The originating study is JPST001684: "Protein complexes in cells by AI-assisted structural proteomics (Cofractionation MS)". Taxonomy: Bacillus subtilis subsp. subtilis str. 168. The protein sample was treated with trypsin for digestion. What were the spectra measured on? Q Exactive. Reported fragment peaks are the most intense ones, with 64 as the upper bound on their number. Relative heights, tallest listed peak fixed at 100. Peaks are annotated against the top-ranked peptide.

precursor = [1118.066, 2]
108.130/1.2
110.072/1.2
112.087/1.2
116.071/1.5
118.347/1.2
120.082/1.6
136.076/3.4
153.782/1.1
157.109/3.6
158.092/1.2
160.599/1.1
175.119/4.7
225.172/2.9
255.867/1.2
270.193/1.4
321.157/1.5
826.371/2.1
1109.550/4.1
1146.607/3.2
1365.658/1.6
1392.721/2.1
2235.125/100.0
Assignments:
- 175.119: y1 +R
- 1365.658: y11
- 270.193: b2 +RL
- 1146.607: b9
- 1392.721: b11 +FV
- 157.109: y1-H2O
- 158.092: y1-NH3
- 321.157: y2-NH3
- 826.371: y7-NH3
- 1109.550: precursor-NH3++
- 2235.125: precursor
- 112.087: immonium R-NH3
- 120.082: immonium F
- 136.076: immonium Y
Ranking:
1. RLPFVQEFEFVPTSGYYR (strong)
Modifications: none
Chemical formula: C107H151N25O28
Bonds covered: 5 of 17
Protein: Sporulation-control protein spo0M (spo0M, P71088)
Protein's organism: Bacillus subtilis
Order not fixed by the main ion series: R1-L2, P3-E7, F8-E9, F10-V11, P12-Y17